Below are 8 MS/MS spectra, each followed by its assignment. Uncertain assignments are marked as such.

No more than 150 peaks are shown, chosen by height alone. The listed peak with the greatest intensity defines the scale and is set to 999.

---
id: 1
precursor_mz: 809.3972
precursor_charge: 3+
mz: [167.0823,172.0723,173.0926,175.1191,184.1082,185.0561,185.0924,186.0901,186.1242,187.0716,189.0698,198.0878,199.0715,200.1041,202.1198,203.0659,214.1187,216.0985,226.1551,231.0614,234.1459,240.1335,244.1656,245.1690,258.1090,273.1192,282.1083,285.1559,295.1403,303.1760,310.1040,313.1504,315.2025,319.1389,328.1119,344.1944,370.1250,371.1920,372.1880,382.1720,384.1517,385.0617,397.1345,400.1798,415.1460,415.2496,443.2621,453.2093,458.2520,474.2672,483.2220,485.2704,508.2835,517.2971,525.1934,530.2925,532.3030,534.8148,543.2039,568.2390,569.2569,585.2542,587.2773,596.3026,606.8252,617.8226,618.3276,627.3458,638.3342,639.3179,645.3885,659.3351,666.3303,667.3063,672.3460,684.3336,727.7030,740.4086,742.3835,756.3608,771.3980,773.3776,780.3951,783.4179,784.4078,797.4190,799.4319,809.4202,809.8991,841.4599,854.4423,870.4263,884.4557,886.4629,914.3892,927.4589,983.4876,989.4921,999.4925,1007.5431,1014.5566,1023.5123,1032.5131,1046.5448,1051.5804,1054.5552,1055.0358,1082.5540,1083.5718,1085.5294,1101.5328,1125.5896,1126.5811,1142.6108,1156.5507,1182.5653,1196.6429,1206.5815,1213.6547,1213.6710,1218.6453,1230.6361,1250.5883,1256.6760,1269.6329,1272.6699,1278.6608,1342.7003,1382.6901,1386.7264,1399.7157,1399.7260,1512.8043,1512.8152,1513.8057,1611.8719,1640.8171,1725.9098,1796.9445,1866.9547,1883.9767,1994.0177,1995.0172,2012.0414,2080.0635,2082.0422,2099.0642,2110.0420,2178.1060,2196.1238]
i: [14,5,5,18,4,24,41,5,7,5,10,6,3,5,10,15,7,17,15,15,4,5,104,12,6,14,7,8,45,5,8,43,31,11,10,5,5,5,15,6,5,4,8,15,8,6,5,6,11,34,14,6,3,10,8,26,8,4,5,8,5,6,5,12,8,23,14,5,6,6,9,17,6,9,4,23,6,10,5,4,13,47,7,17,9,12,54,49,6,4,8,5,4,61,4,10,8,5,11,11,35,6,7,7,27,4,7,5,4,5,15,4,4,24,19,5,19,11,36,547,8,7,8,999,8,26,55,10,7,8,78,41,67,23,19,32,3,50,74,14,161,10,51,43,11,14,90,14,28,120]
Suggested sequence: not identified

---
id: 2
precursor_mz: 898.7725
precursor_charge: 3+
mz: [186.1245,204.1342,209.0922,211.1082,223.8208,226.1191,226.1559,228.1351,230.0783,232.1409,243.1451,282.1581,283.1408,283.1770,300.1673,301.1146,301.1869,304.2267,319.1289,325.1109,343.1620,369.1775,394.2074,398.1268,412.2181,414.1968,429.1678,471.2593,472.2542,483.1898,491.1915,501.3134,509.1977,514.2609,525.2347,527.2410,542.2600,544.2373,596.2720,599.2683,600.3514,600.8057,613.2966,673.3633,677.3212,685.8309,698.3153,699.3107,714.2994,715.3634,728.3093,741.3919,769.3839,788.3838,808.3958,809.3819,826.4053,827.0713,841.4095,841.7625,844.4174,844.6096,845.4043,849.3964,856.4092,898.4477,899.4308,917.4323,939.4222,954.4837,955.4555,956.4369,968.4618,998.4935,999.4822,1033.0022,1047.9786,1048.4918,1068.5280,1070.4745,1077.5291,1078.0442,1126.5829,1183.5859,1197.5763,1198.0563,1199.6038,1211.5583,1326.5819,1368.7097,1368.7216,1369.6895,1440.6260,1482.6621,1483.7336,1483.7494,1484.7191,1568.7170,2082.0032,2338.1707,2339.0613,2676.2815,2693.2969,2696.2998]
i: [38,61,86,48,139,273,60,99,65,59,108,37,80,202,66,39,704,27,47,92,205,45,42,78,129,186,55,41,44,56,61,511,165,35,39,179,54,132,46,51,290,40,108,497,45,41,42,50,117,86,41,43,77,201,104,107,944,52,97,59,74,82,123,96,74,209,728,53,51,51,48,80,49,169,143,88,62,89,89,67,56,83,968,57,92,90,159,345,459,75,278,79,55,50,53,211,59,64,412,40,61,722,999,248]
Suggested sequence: LNDAQAPKEEDN(deam)NKPGKEDGNKPGK (good)
Share of listed intensity explained: 45%
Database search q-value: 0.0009
Order not fixed by the main ion series: L1-N2, P7-D11, P15-K17, G20-K22, G24-K25
Assignments: [(1126.58, "y11"), (826.41, "y8-18"), (301.19, "y3"), (1326.58, "b12"), (2082.00, "y19"), (1211.56, "b11"), (600.35, "y6"), (1368.72, "y13"), (1483.75, "y14"), (343.16, "b3"), (283.18, "y3-18"), (414.20, "b4"), (412.22, "internal PGKE"), (714.30, "internal PKEEDN(deam)"), (243.15, "internal NK"), (613.30, "b6"), (228.14, "b2"), (1197.58, "b22^2"), (1068.53, "y20-17^2"), (1033.00, "y19-17^2"), (715.36, "y7"), (844.42, "y8"), (300.17, "internal GNK"), (230.08, "internal ND"), (1568.72, "b14"), (1047.98, "b19^2"), (204.13, "y2"), (226.16, "internal PK"), (1440.63, "b13"), (542.26, "b5"), (917.43, "b17-17^2"), (599.27, "internal PKEED"), (954.48, "y9-18"), (211.11, "b2-17"), (596.27, "b6-17"), (301.11, "internal NDA"), (525.23, "b5-17"), (186.12, "y2-18"), (514.26, "a5")]

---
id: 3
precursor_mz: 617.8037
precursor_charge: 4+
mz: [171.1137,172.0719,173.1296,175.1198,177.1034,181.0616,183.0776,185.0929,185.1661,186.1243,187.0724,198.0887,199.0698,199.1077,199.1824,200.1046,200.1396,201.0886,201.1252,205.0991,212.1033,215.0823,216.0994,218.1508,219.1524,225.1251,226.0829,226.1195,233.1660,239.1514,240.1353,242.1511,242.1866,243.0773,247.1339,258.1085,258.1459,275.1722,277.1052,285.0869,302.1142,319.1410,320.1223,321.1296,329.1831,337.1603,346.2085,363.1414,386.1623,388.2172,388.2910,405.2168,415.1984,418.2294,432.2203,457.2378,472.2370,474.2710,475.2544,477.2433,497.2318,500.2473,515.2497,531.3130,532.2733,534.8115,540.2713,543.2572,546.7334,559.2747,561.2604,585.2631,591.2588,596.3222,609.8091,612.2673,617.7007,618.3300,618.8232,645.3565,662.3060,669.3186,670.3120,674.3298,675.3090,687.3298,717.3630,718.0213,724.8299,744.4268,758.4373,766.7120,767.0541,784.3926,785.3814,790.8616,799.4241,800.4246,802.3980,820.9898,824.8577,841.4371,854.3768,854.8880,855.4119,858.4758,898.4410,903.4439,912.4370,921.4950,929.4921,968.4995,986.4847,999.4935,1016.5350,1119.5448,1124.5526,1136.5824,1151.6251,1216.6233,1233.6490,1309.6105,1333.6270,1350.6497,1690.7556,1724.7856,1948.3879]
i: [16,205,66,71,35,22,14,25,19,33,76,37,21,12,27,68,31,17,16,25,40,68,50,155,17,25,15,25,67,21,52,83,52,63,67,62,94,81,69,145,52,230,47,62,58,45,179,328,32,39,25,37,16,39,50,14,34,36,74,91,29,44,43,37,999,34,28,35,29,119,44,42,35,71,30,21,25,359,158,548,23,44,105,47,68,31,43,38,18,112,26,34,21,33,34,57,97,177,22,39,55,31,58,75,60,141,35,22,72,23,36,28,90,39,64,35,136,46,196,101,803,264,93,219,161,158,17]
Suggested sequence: NGFIQSLKDDPSQSANVLGEAQK and a sodium ion in place of a proton (+21.982 Da), position not fixed by the fragments (good)
Assignments: [(532.27, "y5"), (645.36, "y6"), (319.14, "b3"), (172.07, "b2"), (346.21, "y3"), (1724.79, "b16"), (858.48, "y8"), (744.43, "y7"), (258.15, "y2-17"), (275.17, "y2"), (475.25, "y4"), (912.44, "b17^2"), (1016.54, "y10"), (258.11, "internal GEA"), (329.18, "y3-17"), (854.38, "b16-17^2"), (790.86, "y15^2"), (302.11, "b3-17"), (432.22, "b4"), (515.25, "y5-17"), (717.36, "y20^3"), (585.26, "internal PSQSAN"), (543.26, "b5-17"), (841.44, "y8-17"), (415.20, "b4-17"), (457.24, "y4-18")]

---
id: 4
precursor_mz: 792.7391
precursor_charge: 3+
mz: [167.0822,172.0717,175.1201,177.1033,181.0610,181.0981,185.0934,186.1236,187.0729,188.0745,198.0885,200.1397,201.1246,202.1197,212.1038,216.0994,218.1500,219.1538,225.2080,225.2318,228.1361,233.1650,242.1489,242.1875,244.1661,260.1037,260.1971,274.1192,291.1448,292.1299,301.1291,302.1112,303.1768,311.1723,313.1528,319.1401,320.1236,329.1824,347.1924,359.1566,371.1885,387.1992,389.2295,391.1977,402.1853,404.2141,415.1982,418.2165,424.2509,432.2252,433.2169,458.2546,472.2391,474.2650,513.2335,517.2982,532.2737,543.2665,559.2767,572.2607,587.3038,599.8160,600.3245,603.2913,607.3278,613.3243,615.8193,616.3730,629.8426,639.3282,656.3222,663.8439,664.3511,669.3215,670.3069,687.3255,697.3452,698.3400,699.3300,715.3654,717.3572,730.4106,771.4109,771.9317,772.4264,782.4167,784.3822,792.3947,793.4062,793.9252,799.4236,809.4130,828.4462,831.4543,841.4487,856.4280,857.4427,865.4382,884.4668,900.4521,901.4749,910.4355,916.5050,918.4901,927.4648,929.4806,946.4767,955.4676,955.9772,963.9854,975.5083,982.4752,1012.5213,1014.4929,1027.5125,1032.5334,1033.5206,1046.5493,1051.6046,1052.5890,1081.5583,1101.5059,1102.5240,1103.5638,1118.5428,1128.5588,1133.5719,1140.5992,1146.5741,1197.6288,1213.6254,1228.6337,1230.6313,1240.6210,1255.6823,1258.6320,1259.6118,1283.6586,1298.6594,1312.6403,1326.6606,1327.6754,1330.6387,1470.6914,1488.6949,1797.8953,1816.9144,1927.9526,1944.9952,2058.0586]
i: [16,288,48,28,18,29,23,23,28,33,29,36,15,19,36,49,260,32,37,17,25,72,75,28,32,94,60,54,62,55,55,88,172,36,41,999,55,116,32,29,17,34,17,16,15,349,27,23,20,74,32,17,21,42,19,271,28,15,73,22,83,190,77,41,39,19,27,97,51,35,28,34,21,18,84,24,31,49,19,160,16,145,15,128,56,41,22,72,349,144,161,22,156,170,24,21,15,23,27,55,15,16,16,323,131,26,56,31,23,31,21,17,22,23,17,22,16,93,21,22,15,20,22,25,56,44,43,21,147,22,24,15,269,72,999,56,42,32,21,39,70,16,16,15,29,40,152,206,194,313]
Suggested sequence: unassigned

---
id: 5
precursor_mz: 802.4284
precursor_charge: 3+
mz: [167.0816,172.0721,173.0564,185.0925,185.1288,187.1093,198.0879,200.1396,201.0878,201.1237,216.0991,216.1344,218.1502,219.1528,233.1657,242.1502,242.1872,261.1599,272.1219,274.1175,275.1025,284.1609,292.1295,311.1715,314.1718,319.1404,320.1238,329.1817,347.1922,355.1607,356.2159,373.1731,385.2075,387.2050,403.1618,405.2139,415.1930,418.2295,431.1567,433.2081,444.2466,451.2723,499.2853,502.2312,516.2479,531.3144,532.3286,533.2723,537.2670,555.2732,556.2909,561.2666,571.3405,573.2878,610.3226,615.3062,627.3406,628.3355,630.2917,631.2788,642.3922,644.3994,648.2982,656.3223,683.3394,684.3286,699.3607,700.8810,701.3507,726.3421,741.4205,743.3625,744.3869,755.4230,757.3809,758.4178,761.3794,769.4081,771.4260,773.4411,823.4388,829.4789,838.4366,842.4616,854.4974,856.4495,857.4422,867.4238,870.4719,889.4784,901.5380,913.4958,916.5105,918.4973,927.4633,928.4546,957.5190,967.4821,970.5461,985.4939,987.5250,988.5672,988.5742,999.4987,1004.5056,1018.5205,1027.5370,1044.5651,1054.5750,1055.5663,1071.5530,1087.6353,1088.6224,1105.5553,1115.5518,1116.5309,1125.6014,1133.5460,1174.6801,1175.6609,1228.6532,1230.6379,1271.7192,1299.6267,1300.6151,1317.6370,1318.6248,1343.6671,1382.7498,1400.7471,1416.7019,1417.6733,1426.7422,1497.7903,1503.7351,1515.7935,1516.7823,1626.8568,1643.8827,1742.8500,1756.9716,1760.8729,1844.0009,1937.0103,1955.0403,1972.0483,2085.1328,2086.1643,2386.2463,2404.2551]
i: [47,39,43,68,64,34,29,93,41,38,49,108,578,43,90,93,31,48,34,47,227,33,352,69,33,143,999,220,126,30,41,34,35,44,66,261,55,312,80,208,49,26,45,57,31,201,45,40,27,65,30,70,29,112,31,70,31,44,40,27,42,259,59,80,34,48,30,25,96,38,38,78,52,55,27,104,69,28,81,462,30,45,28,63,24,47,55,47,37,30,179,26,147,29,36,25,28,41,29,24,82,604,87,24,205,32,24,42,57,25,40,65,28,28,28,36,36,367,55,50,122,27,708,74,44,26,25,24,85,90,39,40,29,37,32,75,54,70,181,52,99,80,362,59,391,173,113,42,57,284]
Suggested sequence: no reliable match

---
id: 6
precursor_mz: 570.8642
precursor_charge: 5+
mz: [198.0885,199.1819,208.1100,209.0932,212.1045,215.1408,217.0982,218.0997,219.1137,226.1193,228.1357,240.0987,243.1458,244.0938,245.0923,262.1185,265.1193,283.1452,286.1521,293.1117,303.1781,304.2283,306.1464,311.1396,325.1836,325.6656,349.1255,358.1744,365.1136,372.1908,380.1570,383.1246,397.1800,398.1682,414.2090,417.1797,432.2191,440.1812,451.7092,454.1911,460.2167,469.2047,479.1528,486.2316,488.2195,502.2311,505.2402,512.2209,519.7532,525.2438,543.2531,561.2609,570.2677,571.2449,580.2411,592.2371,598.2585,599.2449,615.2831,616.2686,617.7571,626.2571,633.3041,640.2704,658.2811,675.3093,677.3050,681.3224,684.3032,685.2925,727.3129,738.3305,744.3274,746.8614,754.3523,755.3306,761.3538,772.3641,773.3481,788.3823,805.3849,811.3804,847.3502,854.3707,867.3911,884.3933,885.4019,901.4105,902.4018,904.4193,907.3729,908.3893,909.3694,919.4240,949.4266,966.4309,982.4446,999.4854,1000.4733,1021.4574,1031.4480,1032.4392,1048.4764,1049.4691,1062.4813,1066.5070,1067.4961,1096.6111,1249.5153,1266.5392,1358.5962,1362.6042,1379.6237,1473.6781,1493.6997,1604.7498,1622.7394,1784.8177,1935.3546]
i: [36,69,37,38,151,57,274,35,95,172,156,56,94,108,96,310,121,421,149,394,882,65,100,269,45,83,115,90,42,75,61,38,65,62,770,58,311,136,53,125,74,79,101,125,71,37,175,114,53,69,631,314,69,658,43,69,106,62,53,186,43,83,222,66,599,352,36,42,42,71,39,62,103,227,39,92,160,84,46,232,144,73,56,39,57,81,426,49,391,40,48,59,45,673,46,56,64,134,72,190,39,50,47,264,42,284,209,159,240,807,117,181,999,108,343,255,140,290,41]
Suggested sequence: none found

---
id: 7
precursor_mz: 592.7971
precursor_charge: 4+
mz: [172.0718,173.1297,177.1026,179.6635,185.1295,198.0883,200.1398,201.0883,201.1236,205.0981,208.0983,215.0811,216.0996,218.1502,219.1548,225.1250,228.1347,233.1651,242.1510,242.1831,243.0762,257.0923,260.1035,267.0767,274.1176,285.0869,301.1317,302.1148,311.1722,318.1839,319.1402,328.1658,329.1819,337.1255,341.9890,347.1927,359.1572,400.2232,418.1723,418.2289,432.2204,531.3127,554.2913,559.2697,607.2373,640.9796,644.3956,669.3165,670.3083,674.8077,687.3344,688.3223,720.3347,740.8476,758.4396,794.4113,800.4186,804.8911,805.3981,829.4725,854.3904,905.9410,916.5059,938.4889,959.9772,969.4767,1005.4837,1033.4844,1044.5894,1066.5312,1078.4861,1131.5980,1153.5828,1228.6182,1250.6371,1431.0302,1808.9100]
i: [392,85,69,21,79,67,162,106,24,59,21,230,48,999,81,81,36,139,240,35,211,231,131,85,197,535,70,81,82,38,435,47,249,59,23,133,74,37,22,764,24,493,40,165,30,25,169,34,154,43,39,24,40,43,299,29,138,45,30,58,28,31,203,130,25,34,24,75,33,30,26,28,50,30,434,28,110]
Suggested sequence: unidentified

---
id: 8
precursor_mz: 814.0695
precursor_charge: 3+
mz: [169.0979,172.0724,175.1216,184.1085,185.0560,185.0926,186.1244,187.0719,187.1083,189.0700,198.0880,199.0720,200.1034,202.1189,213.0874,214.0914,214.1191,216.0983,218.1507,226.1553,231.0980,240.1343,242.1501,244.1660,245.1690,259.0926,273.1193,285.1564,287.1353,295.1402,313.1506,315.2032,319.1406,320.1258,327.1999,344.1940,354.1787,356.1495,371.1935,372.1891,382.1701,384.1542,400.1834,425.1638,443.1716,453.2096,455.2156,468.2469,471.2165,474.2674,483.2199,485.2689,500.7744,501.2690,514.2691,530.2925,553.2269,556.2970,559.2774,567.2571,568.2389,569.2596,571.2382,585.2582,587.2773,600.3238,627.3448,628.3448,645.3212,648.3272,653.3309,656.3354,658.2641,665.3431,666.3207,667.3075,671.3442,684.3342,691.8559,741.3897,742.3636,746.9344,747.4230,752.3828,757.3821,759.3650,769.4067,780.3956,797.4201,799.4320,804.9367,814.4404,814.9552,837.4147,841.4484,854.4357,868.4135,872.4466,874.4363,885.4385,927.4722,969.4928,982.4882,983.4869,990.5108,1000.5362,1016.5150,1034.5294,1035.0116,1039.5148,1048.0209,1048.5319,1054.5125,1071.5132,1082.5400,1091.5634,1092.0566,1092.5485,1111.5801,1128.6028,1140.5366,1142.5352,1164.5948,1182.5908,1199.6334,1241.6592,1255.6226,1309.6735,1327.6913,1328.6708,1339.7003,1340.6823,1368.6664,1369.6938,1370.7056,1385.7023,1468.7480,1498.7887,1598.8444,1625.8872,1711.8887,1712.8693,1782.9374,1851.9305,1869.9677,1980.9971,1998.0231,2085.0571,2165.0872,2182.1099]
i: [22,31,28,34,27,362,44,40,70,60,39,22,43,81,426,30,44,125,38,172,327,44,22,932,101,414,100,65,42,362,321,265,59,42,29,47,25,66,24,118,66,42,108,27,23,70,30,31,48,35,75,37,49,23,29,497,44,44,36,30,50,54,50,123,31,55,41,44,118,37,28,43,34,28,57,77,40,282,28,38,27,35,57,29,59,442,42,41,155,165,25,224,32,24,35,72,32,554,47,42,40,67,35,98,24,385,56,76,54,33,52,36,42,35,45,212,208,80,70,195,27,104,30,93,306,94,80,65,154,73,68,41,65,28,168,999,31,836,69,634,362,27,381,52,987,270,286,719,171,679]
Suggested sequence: unknown

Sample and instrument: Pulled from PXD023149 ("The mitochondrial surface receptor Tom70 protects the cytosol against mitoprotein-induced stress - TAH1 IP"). The sample material stems from Saccharomyces cerevisiae. The study examines how the mitochondrial outer membrane receptor Tom70 recruits cytosolic chaperones and protects the cytosol from mitochondrial precursor stress. This dataset is a GFP-Trap co-immunoprecipitation of a Tah1-related bait from yeast lysates analysed by LC-MS/MS to identify interaction partners. Digested with trypsin. The experiment used Q Exactive HF as its mass spectrometer. Note that fragments of known charge are reported as if singly charged.